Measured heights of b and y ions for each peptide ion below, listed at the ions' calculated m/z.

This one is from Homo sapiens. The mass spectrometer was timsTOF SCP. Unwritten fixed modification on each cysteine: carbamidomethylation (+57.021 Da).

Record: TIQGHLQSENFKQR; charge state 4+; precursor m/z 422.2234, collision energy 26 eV
(303.178,74) y2
(431.272,84) y3
(433.230,70) b8++
(454.733,100) y7++
(518.762,83) y8++
(578.341,25) y4
(643.834,69) y10++
(672.344,54) y11++
(692.384,59) y5
(908.458,11) y7
(1149.601,23) y9

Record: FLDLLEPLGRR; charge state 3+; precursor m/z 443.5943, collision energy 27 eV
(299.693,78) y5++
(376.187,46) b3
(388.242,74) y3
(420.756,68) y7++
(477.298,76) y8++
(501.326,72) y4
(534.812,56) y9++
(591.354,100) y10++
(598.378,48) y5
(727.421,51) y6
(840.505,24) y7

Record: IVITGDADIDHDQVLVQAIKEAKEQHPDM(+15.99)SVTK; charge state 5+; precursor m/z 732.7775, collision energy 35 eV
(213.160,72) b2
(326.244,36) b3
(427.292,58) b4
(434.261,42) y4
(581.296,77) y5
(594.272,100) y10++
(693.838,45) y12++
(696.323,51) y6
(697.333,75) b13++
(758.359,34) y13++
(793.376,41) y7
(803.410,61) b15++
(822.406,77) y14++
(878.949,10) y15++
(914.467,80) y16++
(930.435,22) y8
(978.496,26) y17++
(1058.494,85) y9
(1084.573,57) y19++

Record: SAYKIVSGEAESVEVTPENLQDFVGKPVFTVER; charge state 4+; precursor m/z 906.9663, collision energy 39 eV
(304.162,49) y2
(450.235,44) b4
(468.245,100) b9++
(503.764,92) b10++
(504.278,30) y4
(563.319,51) b5
(568.285,63) b11++
(611.801,28) b12++
(651.346,35) y5
(662.387,89) b6
(697.377,32) y12++
(725.857,97) b14++
(749.419,15) b7
(750.414,52) y6
(761.407,19) y13++
(775.391,38) b15++
(806.441,19) b8
(825.915,93) b16++
(847.467,37) y7
(874.970,69) y15++
(935.483,51) b9
(939.491,57) y16++
(975.562,15) y8
(988.018,60) y17++
(1006.520,33) b10
(1032.584,39) y9
(1038.542,33) y18++
(1088.076,16) y19++
(1131.652,18) y10
(1135.563,27) b11
(1152.597,55) y20++
(1222.595,7) b12
(1321.663,40) b13

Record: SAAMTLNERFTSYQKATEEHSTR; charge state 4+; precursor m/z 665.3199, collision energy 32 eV
(230.114,46) b3
(276.167,33) y2
(361.154,25) b4
(363.199,26) y3
(379.675,22) y6++
(430.199,3) y7++
(462.202,15) b5
(465.717,34) y8++
(500.258,60) y4
(529.765,60) y9++
(575.286,33) b6
(593.794,21) y10++
(629.300,58) y5
(655.314,14) b12++
(675.326,4) y11++
(689.329,3) b7
(718.842,28) y12++
(758.343,31) y6
(769.366,25) y13++
(818.371,5) b8
(859.390,81) y7
(920.950,17) y15++
(930.428,100) y8
(974.472,28) b9
(985.472,21) y16++
(1042.493,17) y17++
(1058.522,36) y9
(1149.559,22) y19++
(1186.581,9) y10
(1309.620,10) b12

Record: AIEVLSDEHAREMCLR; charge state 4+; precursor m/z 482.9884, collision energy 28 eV
(432.713,47) y6++
(448.234,99) y3
(468.231,50) y7++
(536.761,100) y8++
(579.274,69) y4
(601.282,55) y9++
(613.356,28) b6
(658.795,51) y10++
(702.311,94) y11++
(708.317,67) y5
(741.356,49) b13++
(758.853,81) y12++
(808.388,42) y13++
(864.418,47) y6
(872.909,63) y14++

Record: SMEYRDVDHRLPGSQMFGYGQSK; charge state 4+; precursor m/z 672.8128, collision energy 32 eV
(234.145,43) y2
(291.648,45) y5++
(362.203,17) y3
(393.693,59) y7++
(419.225,37) y4
(523.242,55) y9++
(582.288,53) y5
(639.310,100) y6
(643.795,37) y12++
(645.288,46) b10++
(700.337,43) y13++
(701.830,48) b11++
(778.388,14) y14++
(778.867,34) b13++
(782.314,7) b6
(786.378,45) y7
(822.383,29) b14++
(846.917,27) y15++
(886.413,34) b15++
(917.419,25) y8
(951.933,25) b16++
(996.409,38) b8
(1053.978,18) b18++

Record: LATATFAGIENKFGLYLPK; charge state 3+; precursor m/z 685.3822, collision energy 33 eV
(244.166,46) y2
(286.176,66) b3
(357.213,40) b4
(357.250,41) y3
(458.261,33) b5
(483.295,46) y8++
(520.313,65) y4
(540.316,80) y9++
(604.837,41) y10++
(661.379,54) y11++
(676.366,30) b7
(689.890,84) y12++
(690.419,63) y6
(725.409,56) y13++
(733.388,100) b8
(798.943,77) y14++
(837.487,9) y7
(849.448,81) b16++
(849.467,19) y15++
(884.985,47) y16++
(935.509,40) y17++
(965.582,11) y8
(971.028,9) y18++
(1208.667,30) y10

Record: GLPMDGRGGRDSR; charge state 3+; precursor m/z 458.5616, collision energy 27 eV
(262.151,66) y2
(324.165,49) y6++
(377.178,20) y3
(430.726,70) y8++
(488.239,38) y9++
(553.760,62) y10++
(556.767,100) b11++
(602.286,61) y11++
(647.322,38) y6

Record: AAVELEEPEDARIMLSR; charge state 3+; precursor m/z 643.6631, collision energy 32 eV
(242.150,18) b3
(262.151,11) y2
(371.193,22) b4
(375.235,14) y3
(423.753,52) y7++
(481.266,31) y8++
(484.277,36) b5
(506.276,12) y4
(545.787,16) y9++
(594.314,90) y10++
(613.319,12) b6
(619.360,11) y5
(658.835,33) y11++
(723.356,100) y12++
(742.362,3) b7
(779.898,86) y13++
(844.420,72) y14++
(846.498,10) y7
(893.954,22) y15++
(929.472,7) y16++
(1090.567,4) y9
(1187.620,11) y10